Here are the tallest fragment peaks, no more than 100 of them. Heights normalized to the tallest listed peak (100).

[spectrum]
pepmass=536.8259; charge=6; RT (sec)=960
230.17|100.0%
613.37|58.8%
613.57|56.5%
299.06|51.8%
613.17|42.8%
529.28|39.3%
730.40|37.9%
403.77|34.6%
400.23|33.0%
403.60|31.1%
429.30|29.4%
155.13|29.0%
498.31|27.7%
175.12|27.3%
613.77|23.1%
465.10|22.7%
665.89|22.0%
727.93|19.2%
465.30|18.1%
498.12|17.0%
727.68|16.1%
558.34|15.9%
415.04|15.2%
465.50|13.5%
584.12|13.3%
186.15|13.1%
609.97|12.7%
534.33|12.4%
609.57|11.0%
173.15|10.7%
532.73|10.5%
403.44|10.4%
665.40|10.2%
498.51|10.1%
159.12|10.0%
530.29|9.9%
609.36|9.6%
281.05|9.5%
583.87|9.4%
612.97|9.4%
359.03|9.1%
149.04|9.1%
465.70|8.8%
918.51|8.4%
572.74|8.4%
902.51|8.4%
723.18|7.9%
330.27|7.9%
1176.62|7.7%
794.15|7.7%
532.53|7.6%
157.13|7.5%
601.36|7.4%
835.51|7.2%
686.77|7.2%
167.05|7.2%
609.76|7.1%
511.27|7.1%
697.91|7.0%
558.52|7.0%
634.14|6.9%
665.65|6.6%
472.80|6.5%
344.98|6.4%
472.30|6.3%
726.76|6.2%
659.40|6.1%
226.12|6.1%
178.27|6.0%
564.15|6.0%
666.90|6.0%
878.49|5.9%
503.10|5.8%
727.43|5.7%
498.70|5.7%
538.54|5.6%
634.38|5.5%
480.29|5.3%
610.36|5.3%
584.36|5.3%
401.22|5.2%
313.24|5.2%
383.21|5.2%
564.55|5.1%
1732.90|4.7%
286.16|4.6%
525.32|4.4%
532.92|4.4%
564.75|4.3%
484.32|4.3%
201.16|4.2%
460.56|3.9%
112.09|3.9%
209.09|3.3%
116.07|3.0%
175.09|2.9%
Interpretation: K(+229.16)AEGDAK(+229.16)GDK(+229.16)AK(+229.16)VK(+229.16)DEPQR (medium, 75%); alternatively (+229.16)-KAEGDAK(+229.16)GDK(+229.16)AK(+229.16)VK(+229.16)DEPQR (very low, 15%)
The peaks do not settle the modification site.
Peak assignments, assuming the first: 112.09: immonium R-NH3; 175.12: y1; 230.17: whole tag; 286.16: y2-NH3; 330.27: a1; 383.21: y3-NH3; 400.23: y3; 401.22: b6^2; 429.30: b2; 511.27: y4-H2O; 529.28: y4; 730.40: b5; 835.51: b10-H2O^2

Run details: Organisms in this study: Homo sapiens and Rattus norvegicus. Cleaved with Arg-C. Note that the data were acquired on Orbitrap Fusion Lumos with HCD fragmentation.